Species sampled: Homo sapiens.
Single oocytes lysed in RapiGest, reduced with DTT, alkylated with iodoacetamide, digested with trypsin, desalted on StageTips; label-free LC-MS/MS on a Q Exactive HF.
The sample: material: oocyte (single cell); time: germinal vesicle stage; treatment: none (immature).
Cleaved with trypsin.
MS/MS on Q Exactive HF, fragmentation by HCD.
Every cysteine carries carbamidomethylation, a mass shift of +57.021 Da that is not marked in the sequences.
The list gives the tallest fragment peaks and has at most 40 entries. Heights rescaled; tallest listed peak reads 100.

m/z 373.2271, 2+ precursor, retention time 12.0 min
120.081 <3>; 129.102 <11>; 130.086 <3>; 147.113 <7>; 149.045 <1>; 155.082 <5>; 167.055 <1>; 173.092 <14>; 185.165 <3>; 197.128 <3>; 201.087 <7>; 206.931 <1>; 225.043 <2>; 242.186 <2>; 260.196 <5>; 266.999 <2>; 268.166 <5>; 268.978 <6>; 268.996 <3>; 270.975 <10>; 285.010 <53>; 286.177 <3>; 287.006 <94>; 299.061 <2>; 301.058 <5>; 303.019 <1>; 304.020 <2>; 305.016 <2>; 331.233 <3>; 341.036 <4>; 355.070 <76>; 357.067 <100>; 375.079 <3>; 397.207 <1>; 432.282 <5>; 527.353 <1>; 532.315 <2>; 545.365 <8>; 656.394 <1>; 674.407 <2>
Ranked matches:
- AELTALK (fairly confident, 90%)
Molecular formula: C33H60N8O11; Mass error: +2.0 ppm; Bonds covered: 6 of 6; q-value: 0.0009; Source protein: Protein C3orf33 (C3orf33, Q6P1S2); Taxon: Homo sapiens
Peak identities:
173.092	a2
129.102	y1-H2O
545.365	y5
201.087	b2
147.113	y1
260.196	y2
432.282	y4
130.086	y1-NH3
331.233	y3
286.177	a3
242.186	y2-H2O
674.407	y6
527.353	y5-H2O
656.394	y6-H2O
397.207	b4-H2O